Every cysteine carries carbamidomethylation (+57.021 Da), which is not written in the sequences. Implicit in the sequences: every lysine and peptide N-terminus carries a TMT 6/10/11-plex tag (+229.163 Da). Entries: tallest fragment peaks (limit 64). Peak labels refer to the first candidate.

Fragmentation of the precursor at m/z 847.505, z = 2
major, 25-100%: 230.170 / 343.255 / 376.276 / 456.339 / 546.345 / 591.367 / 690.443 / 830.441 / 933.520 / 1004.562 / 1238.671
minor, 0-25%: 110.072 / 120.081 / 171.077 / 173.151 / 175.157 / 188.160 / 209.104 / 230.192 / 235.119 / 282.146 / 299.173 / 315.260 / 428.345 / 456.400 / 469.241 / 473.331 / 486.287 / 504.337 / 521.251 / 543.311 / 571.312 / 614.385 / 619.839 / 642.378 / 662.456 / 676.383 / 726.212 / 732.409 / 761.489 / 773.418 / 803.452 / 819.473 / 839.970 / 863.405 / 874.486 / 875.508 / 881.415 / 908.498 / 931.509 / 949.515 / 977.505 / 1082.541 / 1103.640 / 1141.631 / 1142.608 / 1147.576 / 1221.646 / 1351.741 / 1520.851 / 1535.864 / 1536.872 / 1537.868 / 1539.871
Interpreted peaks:
y1 +K: 376.276
y2 +Q: 504.337
y3 +S: 591.367
y5 +EV: 819.473
y6 +N: 933.520
y8 +HA: 1141.631
y8++: 571.312
y9 +P: 1238.671
y9++: 619.839
y10 +L: 1351.741
y10++: 676.383
b1 +L: 343.255
b2 +L: 456.339
b4 +PH: 690.443
b5 +A: 761.489
b7 +NE: 1004.562
b8 +V: 1103.640
y9-NH3: 1221.646
b8-H2O++: 543.311
a1: 315.260
a2: 428.345
a4: 662.456
internal-HA: 209.104
internal-PH: 235.119
Imm-H: 110.072
tag ion: 230.170
Sequence: LLPHANEVSQK (high, 99%)
Calculated mass: 1692.9928 Da | Protein match: Apolipoprotein A-IV (APOA4, P06727) | Organism: Homo sapiens | Order not shown by the fragments: none

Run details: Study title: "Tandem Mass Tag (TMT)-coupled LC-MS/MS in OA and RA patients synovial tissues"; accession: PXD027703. The sample comes from Homo sapiens. Experimental condition: run type: fraction series; material: synovial tissue; mixed groups: rheumatoid arthritis pools and osteoarthritis pools; extract: high pH reversed-phase peptide fraction. Peptides were produced with trypsin as the protease. The fragmentation method was HCD, and the measurements were made on Q Exactive.